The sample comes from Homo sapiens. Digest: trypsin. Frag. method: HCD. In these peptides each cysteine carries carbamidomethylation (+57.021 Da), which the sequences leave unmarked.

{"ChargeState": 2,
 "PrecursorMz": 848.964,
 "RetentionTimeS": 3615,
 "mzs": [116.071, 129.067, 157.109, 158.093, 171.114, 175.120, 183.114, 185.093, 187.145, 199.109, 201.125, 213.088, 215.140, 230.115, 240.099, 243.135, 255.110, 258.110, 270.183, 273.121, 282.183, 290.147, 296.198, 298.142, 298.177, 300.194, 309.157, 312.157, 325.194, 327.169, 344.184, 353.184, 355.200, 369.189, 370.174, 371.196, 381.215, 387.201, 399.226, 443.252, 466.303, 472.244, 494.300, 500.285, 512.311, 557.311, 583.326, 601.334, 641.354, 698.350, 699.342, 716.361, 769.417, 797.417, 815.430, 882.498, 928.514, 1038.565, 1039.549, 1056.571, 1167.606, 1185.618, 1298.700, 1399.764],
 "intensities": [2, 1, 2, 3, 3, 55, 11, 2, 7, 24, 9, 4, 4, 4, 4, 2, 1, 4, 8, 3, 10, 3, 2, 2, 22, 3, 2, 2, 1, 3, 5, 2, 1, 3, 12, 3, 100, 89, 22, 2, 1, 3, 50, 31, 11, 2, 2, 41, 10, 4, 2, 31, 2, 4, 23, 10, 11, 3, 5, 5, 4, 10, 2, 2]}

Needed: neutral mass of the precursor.
M = (m/z − 1.00728) × 2 = 1695.913 Da.

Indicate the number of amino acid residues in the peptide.
15 residues long.

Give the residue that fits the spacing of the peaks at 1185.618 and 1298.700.
It works out to 113.082, which fits leucine or isoleucine (L/I) (residue mass 113.084).

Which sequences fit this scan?
1. (ac)-GVVTIEQIVDTLPDR, probability 99%

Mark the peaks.
157.109,y1-18
158.093,y1-17
171.114,a2
175.120,y1
183.114,internal VT-18
185.093,internal PD-28
187.145,internal TI-28
199.109,b2
201.125,internal VT
213.088,internal PD
215.140,internal TI
230.115,internal EQ-28
240.099,internal EQ-18
243.135,internal IE
258.110,internal EQ
270.183,a3
273.121,y2-17
282.183,internal VVT-18
290.147,y2
298.177,b3
300.194,internal VVT
344.184,internal TIE
353.184,internal IEQ-18
369.189,y3-18
370.174,y3-17
371.196,internal IEQ
381.215,b4-18
387.201,y3
399.226,b4
443.252,internal VTIE
472.244,internal TIEQ
494.300,b5-18
500.285,y4
512.311,b5
583.326,y5-18
601.334,y5
641.354,b6
698.350,y6-18
716.361,y6
769.417,b7
797.417,y7-18
815.430,y7
882.498,b8
928.514,y8
1038.565,y9-18
1039.549,y9-17
1056.571,y9
1167.606,y10-18
1185.618,y10
1298.700,y11